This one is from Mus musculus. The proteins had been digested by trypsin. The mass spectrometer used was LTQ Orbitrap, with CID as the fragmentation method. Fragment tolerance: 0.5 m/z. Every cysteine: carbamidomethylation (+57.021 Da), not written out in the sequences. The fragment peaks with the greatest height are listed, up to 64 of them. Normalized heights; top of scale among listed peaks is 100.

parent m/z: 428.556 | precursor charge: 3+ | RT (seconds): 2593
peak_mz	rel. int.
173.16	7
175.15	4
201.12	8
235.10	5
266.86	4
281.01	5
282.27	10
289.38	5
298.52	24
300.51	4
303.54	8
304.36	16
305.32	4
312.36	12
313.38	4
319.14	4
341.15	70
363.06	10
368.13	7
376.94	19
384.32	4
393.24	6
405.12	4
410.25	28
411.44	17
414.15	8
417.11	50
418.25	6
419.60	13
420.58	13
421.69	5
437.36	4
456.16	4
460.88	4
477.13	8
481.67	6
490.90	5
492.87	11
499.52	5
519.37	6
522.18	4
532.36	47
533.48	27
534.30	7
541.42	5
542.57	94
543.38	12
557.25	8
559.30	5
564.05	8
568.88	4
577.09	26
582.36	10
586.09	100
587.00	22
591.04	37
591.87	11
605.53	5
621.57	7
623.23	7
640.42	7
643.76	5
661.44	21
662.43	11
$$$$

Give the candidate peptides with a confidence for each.
LSVHSVEDLER, very strong, 99%

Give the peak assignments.
175.15 y1
201.12 b2
282.27 b3-H2O
304.36 y2
312.36 b6^2+
376.94 b7^2+
417.11 y3
418.25 y3 iso1
437.36 b4
492.87 y8^2+
532.36 y4
542.57 y9^2+
586.09 y10^2+
661.44 y5
662.43 y5 iso1